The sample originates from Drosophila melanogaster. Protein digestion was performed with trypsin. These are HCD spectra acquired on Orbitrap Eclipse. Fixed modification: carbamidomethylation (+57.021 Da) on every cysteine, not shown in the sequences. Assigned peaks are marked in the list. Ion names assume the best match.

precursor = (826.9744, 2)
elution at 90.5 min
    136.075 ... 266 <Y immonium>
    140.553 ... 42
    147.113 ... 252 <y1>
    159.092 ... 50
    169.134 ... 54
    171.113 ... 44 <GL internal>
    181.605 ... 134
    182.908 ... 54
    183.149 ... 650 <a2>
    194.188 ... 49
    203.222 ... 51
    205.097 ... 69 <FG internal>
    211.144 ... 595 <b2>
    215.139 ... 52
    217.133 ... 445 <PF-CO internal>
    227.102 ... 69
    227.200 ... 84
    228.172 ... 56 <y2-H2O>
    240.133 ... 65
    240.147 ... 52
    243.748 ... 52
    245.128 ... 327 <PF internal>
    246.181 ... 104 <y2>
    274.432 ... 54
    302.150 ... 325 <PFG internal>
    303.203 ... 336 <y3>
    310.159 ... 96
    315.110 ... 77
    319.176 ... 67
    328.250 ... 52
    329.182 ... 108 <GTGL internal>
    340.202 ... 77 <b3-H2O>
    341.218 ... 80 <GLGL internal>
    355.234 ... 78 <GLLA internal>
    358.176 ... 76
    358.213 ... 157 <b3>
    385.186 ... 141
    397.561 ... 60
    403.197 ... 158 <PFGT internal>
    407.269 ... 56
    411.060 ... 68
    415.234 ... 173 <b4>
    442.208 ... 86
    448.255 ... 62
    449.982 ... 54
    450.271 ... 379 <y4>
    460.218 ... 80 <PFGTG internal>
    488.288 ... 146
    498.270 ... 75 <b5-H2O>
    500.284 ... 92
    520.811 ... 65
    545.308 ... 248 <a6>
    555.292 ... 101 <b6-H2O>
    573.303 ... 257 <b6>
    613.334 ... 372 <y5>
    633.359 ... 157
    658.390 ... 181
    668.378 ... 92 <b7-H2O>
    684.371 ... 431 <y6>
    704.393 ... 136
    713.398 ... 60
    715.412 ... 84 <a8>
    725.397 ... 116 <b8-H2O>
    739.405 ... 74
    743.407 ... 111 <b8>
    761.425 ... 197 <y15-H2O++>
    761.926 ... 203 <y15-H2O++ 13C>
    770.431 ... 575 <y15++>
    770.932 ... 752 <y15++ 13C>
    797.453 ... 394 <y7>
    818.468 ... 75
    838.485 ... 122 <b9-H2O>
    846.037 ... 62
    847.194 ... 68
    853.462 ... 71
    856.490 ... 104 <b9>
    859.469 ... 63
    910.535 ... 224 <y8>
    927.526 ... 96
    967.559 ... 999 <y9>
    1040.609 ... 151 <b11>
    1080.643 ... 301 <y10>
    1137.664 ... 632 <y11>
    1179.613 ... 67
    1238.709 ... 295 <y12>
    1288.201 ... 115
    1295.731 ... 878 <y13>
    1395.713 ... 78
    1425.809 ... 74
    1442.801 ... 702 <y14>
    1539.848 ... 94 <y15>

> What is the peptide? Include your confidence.
LPFGTGLGLLAYFGVK (99%)

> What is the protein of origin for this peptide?
OCIA domain-containing protein 1 (asrij, Q9W1X9), residues 46 to 61.

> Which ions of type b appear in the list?
b2, b3, b4, b6, b8, b9 and b11.